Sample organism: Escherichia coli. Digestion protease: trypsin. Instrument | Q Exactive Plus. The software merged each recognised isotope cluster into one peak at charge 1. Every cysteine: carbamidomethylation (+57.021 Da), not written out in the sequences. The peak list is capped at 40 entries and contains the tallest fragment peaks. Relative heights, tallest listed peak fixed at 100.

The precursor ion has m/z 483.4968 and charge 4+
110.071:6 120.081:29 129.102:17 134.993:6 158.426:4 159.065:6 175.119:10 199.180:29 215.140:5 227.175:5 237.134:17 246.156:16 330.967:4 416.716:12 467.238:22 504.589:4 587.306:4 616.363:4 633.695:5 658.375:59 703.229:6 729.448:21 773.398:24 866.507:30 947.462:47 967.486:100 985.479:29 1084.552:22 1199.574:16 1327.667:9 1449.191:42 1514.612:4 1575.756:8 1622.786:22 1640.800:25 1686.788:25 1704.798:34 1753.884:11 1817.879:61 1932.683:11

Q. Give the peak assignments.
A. {"175.119": "y1", "246.156": "y2", "658.375": "y5", "773.398": "y6", "985.479": "y8", "1084.552": "y9", "1199.574": "y10", "1327.667": "y11", "1575.756": "y13", "1704.798": "y14", "1817.879": "y15", "227.175": "b2", "1640.800": "y14-CH4SO", "1686.788": "y14-H2O", "1753.884": "y15-CH4SO", "199.180": "a2"}

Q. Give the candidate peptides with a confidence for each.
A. LLETM[+15.9949]KDVPDDQRQAR
Est. probability: 0.99

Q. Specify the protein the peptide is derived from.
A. dITP/XTP pyrophosphatase (rdgB, P52061), residues 102 to 117.